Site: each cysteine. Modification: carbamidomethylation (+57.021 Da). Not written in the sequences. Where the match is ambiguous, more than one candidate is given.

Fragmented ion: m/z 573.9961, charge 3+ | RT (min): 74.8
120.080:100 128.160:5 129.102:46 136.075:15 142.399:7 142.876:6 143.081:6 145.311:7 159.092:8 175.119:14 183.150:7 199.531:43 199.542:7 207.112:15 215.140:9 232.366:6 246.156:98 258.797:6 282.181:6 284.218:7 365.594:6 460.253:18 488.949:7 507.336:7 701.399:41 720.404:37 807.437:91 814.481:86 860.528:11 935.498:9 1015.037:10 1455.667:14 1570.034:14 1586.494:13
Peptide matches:
1. KPIASGFLVSFLVDAR: 90%
Mods: none; Molecular formula: C81H130N20O21; Monoisotopic mass: 1718.9719 Da; Share of listed intensity explained: 63%
Annotated peaks: 175.12 -> y1, 246.16 -> y2, 460.25 -> y4, 720.40 -> y6, 807.44 -> y7, 701.40 -> b7, 814.48 -> b8, 282.18 -> int PIA, 120.08 -> imm. F

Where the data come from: Source species: Schistosoma mansoni. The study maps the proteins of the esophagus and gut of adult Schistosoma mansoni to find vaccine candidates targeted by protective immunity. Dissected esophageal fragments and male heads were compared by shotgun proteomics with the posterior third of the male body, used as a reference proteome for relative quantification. The sample: material: esophageal fragment; time: adult, 45 days after mouse infection. The proteins had been digested by trypsin.